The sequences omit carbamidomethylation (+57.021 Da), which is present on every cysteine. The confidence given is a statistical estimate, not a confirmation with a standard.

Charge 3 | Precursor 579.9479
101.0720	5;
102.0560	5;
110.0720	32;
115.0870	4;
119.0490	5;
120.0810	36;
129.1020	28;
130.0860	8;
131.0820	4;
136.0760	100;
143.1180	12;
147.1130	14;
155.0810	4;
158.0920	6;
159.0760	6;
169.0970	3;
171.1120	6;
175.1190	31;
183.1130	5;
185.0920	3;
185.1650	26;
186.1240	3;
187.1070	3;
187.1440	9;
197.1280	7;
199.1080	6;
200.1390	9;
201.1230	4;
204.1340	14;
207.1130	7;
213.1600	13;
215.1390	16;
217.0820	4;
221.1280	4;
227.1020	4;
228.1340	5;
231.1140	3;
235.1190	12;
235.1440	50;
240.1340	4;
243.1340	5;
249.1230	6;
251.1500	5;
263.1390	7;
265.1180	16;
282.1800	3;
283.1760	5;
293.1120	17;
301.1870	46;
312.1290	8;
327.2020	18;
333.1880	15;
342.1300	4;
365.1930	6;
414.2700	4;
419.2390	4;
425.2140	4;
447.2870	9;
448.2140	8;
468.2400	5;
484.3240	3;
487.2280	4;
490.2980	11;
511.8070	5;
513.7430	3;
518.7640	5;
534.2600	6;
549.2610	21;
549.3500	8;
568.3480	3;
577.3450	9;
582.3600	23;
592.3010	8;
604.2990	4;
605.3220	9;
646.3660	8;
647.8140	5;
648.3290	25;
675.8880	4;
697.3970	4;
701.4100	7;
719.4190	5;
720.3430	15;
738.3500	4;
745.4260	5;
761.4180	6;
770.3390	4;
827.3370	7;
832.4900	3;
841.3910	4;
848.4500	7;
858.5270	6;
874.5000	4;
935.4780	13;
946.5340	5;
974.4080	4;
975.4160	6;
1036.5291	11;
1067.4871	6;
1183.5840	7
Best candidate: YVYEFTSKDDTTIR (99%)
PTMs: none
Formula: C78H116N18O27
Precursor mass error: -2.2 ppm
Bonds covered: 9 of 13
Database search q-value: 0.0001
Organism: Neurospora crassa
Assignments: 102.0560 -> imm(E); 120.0810 -> imm(F); 136.0760 -> imm(Y); 158.0920 -> y1-NH3; 175.1190 -> y1; 186.1240 -> y3-H2O++; 235.1440 -> a2; 263.1390 -> b2; 468.2400 -> y8++; 490.2980 -> y4; 518.7640 -> y9++; 592.3010 -> y10++; 605.3220 -> y5; 647.8140 -> y11-H2O++; 720.3430 -> y6; 738.3500 -> y12++; 848.4500 -> y7; 935.4780 -> y8; 1036.5291 -> y9; 1183.5840 -> y10

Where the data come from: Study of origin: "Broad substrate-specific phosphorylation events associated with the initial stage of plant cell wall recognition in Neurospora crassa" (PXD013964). Taxonomy: Neurospora crassa. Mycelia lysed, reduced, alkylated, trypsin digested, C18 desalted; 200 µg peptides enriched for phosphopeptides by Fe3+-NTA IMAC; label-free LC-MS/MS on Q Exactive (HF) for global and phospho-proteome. Experimental condition: strain: FGSC 2489; genotype: wild type; medium: Vogel's salts, pre-grown on 2% sucrose; treatment: glucomannodextrins; dose: 2 mM; time: 2 minute. Proteins were proteolysed with trypsin.